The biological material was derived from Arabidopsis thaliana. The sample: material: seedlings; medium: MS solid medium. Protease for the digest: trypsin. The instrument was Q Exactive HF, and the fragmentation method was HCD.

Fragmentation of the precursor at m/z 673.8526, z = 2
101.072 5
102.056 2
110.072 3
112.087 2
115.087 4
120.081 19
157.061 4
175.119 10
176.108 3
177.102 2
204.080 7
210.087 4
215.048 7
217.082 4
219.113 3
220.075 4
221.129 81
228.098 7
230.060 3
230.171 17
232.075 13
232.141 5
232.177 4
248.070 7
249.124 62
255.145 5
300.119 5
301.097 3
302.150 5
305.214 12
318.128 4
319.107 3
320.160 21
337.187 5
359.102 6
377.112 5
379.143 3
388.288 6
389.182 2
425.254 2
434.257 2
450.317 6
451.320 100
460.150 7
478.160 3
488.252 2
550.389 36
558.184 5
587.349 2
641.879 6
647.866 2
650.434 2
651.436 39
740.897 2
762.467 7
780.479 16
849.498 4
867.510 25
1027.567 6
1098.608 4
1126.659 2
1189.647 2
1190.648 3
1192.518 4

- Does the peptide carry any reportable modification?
  Yes. To report: carbamidomethylation on C4 and a TMTpro tag on K9.

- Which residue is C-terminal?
  Lysine, i.e. K.

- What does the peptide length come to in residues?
  Peptide length = 9 residues.

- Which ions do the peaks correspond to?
  451.320 y1 +K(tmtpro), 550.389 y2 +V, 651.436 y3 +T, 780.479 y4 +E, 867.510 y5 +S, 434.257 y5++, 249.124 b2 +TF, 320.160 b3 +A, 762.467 y4-H2O, 849.498 y5-H2O, 425.254 y5-H2O++, 302.150 b3-H2O, 221.129 a2, 204.080 internal-AC(cam)-CO, 217.082 internal-SE, 219.113 internal-FA, 220.075 internal-C(cam)S-CO, 230.060 internal-C(cam)S-H2O, 232.075 internal-AC(cam), 248.070 internal-C(cam)S, 300.119 internal-SET-H2O, 301.097 internal-AC(cam)S-H2O, 318.128 internal-SET, 319.107 internal-AC(cam)S, 359.102 internal-C(cam)SE-H2O, 377.112 internal-C(cam)SE, 379.143 internal-FAC(cam), 478.160 internal-C(cam)SET, 102.056 Imm-E, 120.081 Imm-F, 305.214 intact tag

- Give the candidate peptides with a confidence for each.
  TFAC(cam)SETVK(tmtpro)
Confidence in the match: confident, 99%